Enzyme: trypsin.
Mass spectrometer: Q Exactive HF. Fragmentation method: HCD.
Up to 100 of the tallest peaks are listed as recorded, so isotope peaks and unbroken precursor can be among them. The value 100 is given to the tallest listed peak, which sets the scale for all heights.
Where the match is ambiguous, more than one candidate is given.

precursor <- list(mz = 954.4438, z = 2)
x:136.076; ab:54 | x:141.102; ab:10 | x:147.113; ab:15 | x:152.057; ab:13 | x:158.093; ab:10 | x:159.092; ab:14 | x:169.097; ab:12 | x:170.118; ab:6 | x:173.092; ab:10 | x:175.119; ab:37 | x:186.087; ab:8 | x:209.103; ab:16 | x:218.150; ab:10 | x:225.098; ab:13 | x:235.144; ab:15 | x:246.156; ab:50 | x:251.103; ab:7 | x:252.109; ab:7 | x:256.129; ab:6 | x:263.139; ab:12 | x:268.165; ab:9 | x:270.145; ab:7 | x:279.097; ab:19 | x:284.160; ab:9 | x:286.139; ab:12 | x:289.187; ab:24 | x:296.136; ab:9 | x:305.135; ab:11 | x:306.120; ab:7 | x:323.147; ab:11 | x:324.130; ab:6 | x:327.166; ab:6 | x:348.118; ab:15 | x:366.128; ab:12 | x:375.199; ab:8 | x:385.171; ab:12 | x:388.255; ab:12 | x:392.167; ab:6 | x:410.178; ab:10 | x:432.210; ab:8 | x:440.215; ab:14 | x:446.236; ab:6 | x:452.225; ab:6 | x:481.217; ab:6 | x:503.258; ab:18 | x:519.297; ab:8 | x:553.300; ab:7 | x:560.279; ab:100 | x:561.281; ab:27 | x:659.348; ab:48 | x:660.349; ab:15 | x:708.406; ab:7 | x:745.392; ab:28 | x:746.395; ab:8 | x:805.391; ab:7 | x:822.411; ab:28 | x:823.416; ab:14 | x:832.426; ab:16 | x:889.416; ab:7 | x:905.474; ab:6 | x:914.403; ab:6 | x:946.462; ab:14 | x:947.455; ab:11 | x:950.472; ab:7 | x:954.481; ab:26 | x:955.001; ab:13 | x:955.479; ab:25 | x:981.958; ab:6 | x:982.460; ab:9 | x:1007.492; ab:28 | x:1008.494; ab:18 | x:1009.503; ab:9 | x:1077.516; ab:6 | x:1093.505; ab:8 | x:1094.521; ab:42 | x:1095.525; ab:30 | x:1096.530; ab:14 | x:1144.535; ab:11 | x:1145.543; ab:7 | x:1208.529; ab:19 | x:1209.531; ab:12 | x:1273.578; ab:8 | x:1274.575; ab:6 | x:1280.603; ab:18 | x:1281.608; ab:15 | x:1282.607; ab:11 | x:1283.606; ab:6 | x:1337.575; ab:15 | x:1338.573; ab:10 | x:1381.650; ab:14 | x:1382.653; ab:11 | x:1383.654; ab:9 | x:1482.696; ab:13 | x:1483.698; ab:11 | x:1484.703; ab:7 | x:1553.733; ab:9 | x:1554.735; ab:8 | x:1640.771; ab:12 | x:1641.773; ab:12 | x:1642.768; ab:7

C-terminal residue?
It is lysine (K).

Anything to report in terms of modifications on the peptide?
Yes, report deamidation on N8 and oxidation on M9.

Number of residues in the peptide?
Its length is 18 residues.

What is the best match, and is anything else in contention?
ATIDGLEN[Deamidated]M[Oxidation]NSPEMVAAK 98%

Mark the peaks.
147.113 = y1, 218.150 = y2, 289.187 = y3, 388.255 = y4, 519.297 = y5, 745.392 = y7, 832.426 = y8, 946.462 = y9, 1093.505 = y10, 1208.529 = y11, 1337.575 = y12, 173.092 = b2, 1144.535 = y11-CH4SO, 1273.578 = y12-CH4SO, 268.165 = b3-H2O, 440.215 = b5-H2O, 553.300 = b6-H2O, 746.395 = y7 13C, 1145.543 = y11-CH4SO 13C, 1209.531 = y11 13C, 1274.575 = y12-CH4SO 13C, 1338.573 = y12 13C